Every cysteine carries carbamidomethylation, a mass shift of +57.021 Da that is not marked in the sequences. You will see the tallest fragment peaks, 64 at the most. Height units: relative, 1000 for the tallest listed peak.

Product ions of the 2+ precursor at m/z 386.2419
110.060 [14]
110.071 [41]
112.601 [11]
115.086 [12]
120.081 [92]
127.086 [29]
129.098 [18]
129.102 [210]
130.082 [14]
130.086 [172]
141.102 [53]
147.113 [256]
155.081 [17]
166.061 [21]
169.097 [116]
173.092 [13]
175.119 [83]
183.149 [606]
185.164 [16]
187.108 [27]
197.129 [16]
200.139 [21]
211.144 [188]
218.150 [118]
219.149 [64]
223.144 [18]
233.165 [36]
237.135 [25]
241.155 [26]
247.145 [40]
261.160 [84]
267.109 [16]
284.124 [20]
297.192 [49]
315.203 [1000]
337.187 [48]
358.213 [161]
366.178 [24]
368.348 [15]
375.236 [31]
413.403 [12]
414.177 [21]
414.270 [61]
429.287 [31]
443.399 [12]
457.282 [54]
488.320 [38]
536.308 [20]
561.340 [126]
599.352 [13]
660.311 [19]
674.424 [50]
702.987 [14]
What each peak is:
147.113,y1 +K
218.150,y2 +A
315.203,y3 +P
414.270,y4 +V
561.340,y5 +F
674.424,y6 +I
211.144,b2 +PI
358.213,b3 +F
457.282,b4 +V
129.102,y1-H2O
130.086,y1-NH3
200.139,y2-H2O
297.192,y3-H2O
183.149,a2
429.287,a4
141.102,internal-PA-CO
169.097,internal-PA
197.129,internal-VP
219.149,internal-FV-CO
233.165,internal-IF-CO
247.145,internal-FV
261.160,internal-IF
120.081,immonium F
Likeliest peptide: PIFVPAK (0.90)
Theoretical neutral mass: 770.4691 Da
Precursor error: +0.2 ppm
Neutral mass: 770.469 Da
Order not fixed by the main ion series: none

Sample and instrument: The protease used was trypsin. Data acquired on Q Exactive.